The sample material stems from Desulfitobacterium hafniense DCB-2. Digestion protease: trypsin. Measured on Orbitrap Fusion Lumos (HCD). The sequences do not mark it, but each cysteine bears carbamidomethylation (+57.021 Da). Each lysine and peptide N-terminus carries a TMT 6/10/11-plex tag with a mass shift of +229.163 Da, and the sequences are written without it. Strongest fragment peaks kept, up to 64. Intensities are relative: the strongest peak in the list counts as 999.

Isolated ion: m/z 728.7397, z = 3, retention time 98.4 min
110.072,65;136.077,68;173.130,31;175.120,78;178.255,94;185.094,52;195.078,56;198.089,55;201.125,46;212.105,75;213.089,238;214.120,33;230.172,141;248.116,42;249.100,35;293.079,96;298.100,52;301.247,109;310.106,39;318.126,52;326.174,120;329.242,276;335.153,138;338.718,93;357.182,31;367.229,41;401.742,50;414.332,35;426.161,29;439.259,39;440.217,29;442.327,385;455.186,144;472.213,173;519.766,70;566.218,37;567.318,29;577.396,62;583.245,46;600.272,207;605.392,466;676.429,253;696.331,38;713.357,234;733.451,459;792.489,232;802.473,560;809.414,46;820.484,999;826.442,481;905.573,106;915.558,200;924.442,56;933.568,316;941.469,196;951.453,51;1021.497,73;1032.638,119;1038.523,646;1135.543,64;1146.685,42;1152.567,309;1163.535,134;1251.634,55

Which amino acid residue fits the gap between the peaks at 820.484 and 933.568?
The gap is 113.084, which matches leucine or isoleucine (L/I), residue mass 113.084.

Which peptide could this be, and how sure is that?
VIYAGSLVNPDILQHCR
Certainty: 99%
Other contenders: none

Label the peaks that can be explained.
b6+: 820.484
y8+: 1038.523
b6-H2O+: 802.473
y6+: 826.442
b3+: 605.392
b5+: 733.451
b2+: 442.327
b7+: 933.568
y9+: 1152.567
b1+: 329.242
b4+: 676.429
int PD: 213.089
y5+: 713.357
a6+: 792.489
y4+: 600.272
b7-H2O+: 915.558
y7+: 941.469
y3+: 472.213
y3-NH3+: 455.186
whole tag: 230.172
y2+: 335.153
int PDI: 326.174
b8+: 1032.638
a1+: 301.247
a7+: 905.573
y1+: 175.120
int NP: 212.105
y8-NH3+: 1021.497
y8++: 519.766
Imm-Y: 136.077
Imm-H: 110.072
y9-NH3+: 1135.543
a3+: 577.396
y7-NH3+: 924.442
y10+: 1251.634
y2-NH3+: 318.126
int HC: 298.100
int PD-CO: 185.094
y4-NH3+: 583.245
y6-NH3+: 809.414
int SL: 201.125
b9+: 1146.685
int PDIL: 439.259
y5-NH3+: 696.331
a2+: 414.332
int VN: 214.120
y5++: 357.182
int SL-CO: 173.130
int QHC: 426.161
int NPDI: 440.217
int PDILQ: 567.318

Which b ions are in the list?
b1, b2, b3, b4, b5, b6, b7, b8 and b9.

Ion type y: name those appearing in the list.
y1, y2, y3, y4, y5, y6, y7, y8, y9 and y10.

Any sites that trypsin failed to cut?
None.

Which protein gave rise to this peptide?
Precorrin-4 C11-methyltransferase (Dhaf_1298, B8G236), residues 39 to 55.